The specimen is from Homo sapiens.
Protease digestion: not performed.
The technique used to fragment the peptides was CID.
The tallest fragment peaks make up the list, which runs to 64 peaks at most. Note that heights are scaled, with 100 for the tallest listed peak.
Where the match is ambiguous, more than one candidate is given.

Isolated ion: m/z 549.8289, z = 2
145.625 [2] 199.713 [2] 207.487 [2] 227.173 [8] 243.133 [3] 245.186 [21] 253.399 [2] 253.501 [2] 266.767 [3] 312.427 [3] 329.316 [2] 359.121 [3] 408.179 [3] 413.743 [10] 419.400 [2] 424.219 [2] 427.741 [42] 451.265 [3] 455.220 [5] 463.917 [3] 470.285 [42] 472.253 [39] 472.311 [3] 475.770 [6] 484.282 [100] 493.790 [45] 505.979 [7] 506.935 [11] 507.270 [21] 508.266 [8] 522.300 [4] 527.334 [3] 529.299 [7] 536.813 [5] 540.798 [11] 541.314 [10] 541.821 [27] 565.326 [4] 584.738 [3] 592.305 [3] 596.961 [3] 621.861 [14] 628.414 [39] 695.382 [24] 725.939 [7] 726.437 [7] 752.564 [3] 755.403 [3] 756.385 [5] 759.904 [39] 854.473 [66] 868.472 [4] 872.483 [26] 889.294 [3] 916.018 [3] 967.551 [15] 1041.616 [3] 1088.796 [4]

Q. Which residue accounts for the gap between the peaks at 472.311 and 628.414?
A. The peaks are 156.103 apart, matching arginine (R) with residue mass 156.101.

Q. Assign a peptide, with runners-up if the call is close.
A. ILDERQVLL - 99%

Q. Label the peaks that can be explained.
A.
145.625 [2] [unassigned] 199.713 [2] [unassigned] 207.487 [2] [unassigned] 227.173 [8] [b2] 243.133 [3] [unassigned] 245.186 [21] [y2] 253.399 [2] [unassigned] 253.501 [2] [unassigned] 266.767 [3] [unassigned] 312.427 [3] [unassigned] 329.316 [2] [unassigned] 359.121 [3] [unassigned] 408.179 [3] [unassigned] 413.743 [10] [unassigned] 419.400 [2] [unassigned] 424.219 [2] [unassigned] 427.741 [42] [b7²⁺] 451.265 [3] [unassigned] 455.220 [5] [unassigned] 463.917 [3] [unassigned] 470.285 [42] [unassigned] 472.253 [39] [unassigned] 472.311 [3] [y4] 475.770 [6] [b8-NH3²⁺] 484.282 [100] [b8²⁺] 493.790 [45] [unassigned] 505.979 [7] [unassigned] 506.935 [11] [unassigned] 507.270 [21] [unassigned] 508.266 [8] [unassigned] 522.300 [4] [unassigned] 527.334 [3] [unassigned] 529.299 [7] [unassigned] 536.813 [5] [unassigned] 540.798 [11] [unassigned] 541.314 [10] [p-NH3²⁺] 541.821 [27] [unassigned] 565.326 [4] [unassigned] 584.738 [3] [unassigned] 592.305 [3] [unassigned] 596.961 [3] [unassigned] 621.861 [14] [unassigned] 628.414 [39] [y5] 695.382 [24] [unassigned] 725.939 [7] [unassigned] 726.437 [7] [unassigned] 752.564 [3] [unassigned] 755.403 [3] [b6] 756.385 [5] [unassigned] 759.904 [39] [unassigned] 854.473 [66] [b7] 868.472 [4] [unassigned] 872.483 [26] [y7] 889.294 [3] [unassigned] 916.018 [3] [unassigned] 967.551 [15] [b8] 1041.616 [3] [unassigned] 1088.796 [4] [unassigned]